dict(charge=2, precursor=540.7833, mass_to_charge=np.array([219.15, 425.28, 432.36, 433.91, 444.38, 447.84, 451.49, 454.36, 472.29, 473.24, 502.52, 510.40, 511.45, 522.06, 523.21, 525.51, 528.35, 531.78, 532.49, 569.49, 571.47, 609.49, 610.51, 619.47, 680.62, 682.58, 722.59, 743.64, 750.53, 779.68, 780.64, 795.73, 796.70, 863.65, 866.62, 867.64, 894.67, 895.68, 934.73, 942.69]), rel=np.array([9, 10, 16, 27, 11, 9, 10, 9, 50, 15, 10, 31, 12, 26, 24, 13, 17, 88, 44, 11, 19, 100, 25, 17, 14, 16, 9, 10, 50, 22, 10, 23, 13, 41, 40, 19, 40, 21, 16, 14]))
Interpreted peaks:
y4 510.40
y5 +V 609.49
y6 +I 722.59
y7 +G 779.68
y8 +D 894.67
y8++ 447.84
b5 472.29
b6 +V 571.47
b9 +SYL 934.73
b5-H2O 454.36
a5 444.38
precursor-H2O++ 531.78
b5 iso1 473.24
y4 iso1 511.45
y5 iso1 610.51
y7 iso1 780.64
y8 iso1 895.68
Candidate: DADGIVSYLK
Probability: 0.99
Modified residues: none; Elemental formula: C48H77N11O17; Intensity explained: 51%; Bond coverage: 6 of 9; Species: Selaginella moellendorffii; Stretches of unproven order: D1-A2, S7-L9

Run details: Sample from Selaginella moellendorffii. The sample: run type: fraction series; material: green tissue; extract: native protein extract, size exclusion chromatography; fraction: SEC fraction 04. Enzymatic digestion was performed using trypsin. Instrument for these spectra: Orbitrap Fusion Lumos. Expect fragment mass errors of up to 0.5 m/z.